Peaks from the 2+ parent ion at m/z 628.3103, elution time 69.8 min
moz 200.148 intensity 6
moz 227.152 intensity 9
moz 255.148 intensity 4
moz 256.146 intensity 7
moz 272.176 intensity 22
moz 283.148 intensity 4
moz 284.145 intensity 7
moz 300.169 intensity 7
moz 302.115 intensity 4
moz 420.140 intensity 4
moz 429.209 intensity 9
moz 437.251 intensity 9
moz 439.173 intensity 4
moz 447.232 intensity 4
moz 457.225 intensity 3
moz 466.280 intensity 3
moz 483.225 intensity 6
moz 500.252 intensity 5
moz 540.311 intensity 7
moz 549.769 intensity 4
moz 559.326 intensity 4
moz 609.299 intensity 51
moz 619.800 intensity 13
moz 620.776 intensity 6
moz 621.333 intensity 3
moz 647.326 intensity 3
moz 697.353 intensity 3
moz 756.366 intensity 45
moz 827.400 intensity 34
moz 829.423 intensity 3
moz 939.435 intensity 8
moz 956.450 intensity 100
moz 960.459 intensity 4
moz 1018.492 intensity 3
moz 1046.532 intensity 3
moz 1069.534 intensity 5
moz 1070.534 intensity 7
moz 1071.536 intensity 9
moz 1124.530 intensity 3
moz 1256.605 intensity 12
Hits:
- WIEAFGDYVR (prob. 0.99)
Modified residues: none
Formula: C60H82N14O16
Theoretical neutral mass: 1254.6033 Da
Precursor mass error: +2.2 ppm
Bond coverage: 6 of 9
Labelled peaks:
moz 200.148 intensity 6 id ?
moz 227.152 intensity 9 id ?
moz 255.148 intensity 4 id ?
moz 256.146 intensity 7 id ?
moz 272.176 intensity 22 id a2
moz 283.148 intensity 4 id ?
moz 284.145 intensity 7 id ?
moz 300.169 intensity 7 id b2
moz 302.115 intensity 4 id ?
moz 420.140 intensity 4 id ?
moz 429.209 intensity 9 id b3
moz 437.251 intensity 9 id y3
moz 439.173 intensity 4 id ?
moz 447.232 intensity 4 id ?
moz 457.225 intensity 3 id ?
moz 466.280 intensity 3 id ?
moz 483.225 intensity 6 id ?
moz 500.252 intensity 5 id b4
moz 540.311 intensity 7 id ?
moz 549.769 intensity 4 id ?
moz 559.326 intensity 4 id ?
moz 609.299 intensity 51 id y5
moz 619.800 intensity 13 id precursor-NH3^2
moz 620.776 intensity 6 id ?
moz 621.333 intensity 3 id ?
moz 647.326 intensity 3 id b5
moz 697.353 intensity 3 id ?
moz 756.366 intensity 45 id y6
moz 827.400 intensity 34 id y7
moz 829.423 intensity 3 id ?
moz 939.435 intensity 8 id y8-NH3
moz 956.450 intensity 100 id y8
moz 960.459 intensity 4 id ?
moz 1018.492 intensity 3 id ?
moz 1046.532 intensity 3 id ?
moz 1069.534 intensity 5 id y9
moz 1070.534 intensity 7 id y9 isotope
moz 1071.536 intensity 9 id y9 2nd isotope
moz 1124.530 intensity 3 id ?
moz 1256.605 intensity 12 id ?

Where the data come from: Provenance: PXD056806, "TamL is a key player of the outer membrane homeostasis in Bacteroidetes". The sample under study is from Flavobacterium johnsoniae. The sample: medium: CYE medium. Cleaved with trypsin. Recorded on timsTOF Pro.